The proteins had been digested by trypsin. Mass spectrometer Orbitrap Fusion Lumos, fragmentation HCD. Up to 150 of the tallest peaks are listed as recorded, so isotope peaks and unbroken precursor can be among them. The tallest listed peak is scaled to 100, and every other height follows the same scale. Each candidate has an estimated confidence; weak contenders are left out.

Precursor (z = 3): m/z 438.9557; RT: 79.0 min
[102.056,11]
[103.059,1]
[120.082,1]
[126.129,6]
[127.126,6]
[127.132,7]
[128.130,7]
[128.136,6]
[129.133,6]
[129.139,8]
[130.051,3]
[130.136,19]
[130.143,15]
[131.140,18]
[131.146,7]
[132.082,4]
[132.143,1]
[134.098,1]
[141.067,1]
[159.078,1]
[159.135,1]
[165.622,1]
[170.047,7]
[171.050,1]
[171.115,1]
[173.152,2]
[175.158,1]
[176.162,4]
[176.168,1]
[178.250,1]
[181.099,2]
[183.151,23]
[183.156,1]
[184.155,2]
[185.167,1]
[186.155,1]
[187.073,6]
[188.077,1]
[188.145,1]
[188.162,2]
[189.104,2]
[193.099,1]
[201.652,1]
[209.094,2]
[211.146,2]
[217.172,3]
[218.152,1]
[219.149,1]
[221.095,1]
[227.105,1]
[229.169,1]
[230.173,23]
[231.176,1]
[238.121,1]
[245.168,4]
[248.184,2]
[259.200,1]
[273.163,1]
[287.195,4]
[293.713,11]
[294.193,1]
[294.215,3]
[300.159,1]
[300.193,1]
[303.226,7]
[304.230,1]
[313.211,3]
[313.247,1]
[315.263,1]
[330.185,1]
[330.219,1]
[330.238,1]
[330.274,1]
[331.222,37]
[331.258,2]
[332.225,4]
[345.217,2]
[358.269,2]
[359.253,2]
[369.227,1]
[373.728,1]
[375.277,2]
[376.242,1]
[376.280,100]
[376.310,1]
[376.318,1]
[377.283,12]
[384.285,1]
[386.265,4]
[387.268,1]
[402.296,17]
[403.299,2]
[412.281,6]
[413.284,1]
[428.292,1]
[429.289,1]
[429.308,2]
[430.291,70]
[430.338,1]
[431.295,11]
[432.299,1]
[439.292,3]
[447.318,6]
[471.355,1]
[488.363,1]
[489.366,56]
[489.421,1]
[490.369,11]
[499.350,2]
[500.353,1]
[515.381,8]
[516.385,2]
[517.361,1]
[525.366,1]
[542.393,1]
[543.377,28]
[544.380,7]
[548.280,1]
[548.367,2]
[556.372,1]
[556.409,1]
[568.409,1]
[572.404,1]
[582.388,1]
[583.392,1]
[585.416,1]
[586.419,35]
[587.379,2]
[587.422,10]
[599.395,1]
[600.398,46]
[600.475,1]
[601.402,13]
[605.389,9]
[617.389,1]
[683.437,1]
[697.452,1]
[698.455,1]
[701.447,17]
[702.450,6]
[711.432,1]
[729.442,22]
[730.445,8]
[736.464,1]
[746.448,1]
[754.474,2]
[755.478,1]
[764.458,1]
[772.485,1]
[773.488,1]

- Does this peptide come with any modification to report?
  Yes, modified as follows: a TMT 6/10/11-plex tag on the N-terminus and a TMT 6/10/11-plex tag on K8.

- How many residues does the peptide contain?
  Its length is 8 residues.

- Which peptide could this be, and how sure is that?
  (+229.16)-TVIGEPIK(+229.16) [near certain]

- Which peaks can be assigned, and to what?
  - immonium E, 102.056
- immonium E iso1, 103.059
- tag reporter, 126.129
- tag reporter, 127.126
- tag reporter, 127.132
- tag reporter, 128.130
- tag reporter, 128.136
- tag reporter, 129.133
- tag reporter, 129.139
- tag reporter, 130.136
- tag reporter, 130.143
- tag reporter, 131.140
- tag reporter, 131.146
- tag reporter iso1, 132.143
- GE-CO internal, 159.078
- IG internal, 171.115
- PI-CO internal, 183.151
- PI-CO internal iso1, 184.155
- GE internal, 187.073
- GE internal iso1, 188.077
- EP-H2O internal, 209.094
- PI internal, 211.146
- EP internal, 227.105
- tag ion, 230.173
- tag ion iso1, 231.176
- y3^2, 293.713
- y3^2 iso1, 294.215
- IGE internal, 300.159
- a1, 303.226
- a1 iso1, 304.230
- b1, 331.222
- b1 iso1, 332.225
- y1-H2O, 358.269
- y1-NH3, 359.253
- y1, 376.280
- y1 iso1, 377.283
- a2, 402.296
- a2 iso1, 403.299
- b2-H2O, 412.281
- b2-H2O iso1, 413.284
- b2, 430.291
- b2 iso1, 431.295
- b2 iso2, 432.299
- y2-H2O, 471.355
- y2, 489.366
- y2 iso1, 490.369
- a3, 515.381
- a3 iso1, 516.385
- b3-H2O, 525.366
- b3, 543.377
- b3 iso1, 544.380
- y3-H2O, 568.409
- a4, 572.404
- b4-H2O, 582.388
- b4-H2O iso1, 583.392
- y3, 586.419
- y3 iso1, 587.422
- b4, 600.398
- b4 iso1, 601.402
- y4-H2O, 697.452
- y4-H2O iso1, 698.455
- a5, 701.447
- a5 iso1, 702.450
- b5-H2O, 711.432
- b5, 729.442
- b5 iso1, 730.445
- y5-H2O, 754.474
- y5-H2O iso1, 755.478
- y5, 772.485
- y5 iso1, 773.488